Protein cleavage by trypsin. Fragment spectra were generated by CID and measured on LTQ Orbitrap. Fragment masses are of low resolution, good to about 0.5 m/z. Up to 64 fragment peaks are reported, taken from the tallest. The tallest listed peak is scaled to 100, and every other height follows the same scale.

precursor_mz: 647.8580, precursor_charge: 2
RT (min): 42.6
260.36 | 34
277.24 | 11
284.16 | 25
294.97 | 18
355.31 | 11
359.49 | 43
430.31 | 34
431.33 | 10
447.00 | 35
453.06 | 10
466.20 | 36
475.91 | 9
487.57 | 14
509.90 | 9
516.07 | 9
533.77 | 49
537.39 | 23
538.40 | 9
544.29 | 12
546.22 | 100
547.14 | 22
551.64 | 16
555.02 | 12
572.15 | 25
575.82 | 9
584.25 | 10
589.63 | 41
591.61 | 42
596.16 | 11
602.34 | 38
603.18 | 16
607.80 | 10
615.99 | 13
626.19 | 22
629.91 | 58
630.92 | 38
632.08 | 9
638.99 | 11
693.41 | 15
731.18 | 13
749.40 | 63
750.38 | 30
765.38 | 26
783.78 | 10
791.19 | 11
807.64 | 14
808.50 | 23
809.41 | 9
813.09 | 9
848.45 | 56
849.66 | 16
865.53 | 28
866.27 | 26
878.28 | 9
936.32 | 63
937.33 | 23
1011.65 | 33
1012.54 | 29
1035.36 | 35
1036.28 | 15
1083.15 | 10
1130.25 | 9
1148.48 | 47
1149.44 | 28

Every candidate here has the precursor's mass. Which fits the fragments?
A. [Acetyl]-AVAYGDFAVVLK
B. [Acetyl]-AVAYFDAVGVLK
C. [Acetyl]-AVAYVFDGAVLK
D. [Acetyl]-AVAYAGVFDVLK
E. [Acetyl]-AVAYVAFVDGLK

C. Matching the b and y ions to the spectrum gives 11 for A, 10 for B, 18 for C, 10 for D and 10 for E.

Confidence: 0.99
Explained peaks: 546.22 b5; 749.40 y7; 936.32 b9; 848.45 y8; 1148.48 b11; 359.49 y3; 591.61 y11++; 602.34 y6; 1035.36 b10; 447.00 b4; 260.36 y2; 430.31 y4; 1011.65 y9; 750.38 y7 M+1; 1149.44 b11 M+1; 865.53 b8; 284.16 b3; 937.33 b9 M+1; 808.50 b7; 547.14 b5 M+1; 603.18 y6 M+1; 693.41 b6; 1036.28 b10 M+1; 638.99 p-H2O++; 431.33 y4 M+1; 809.41 b7 M+1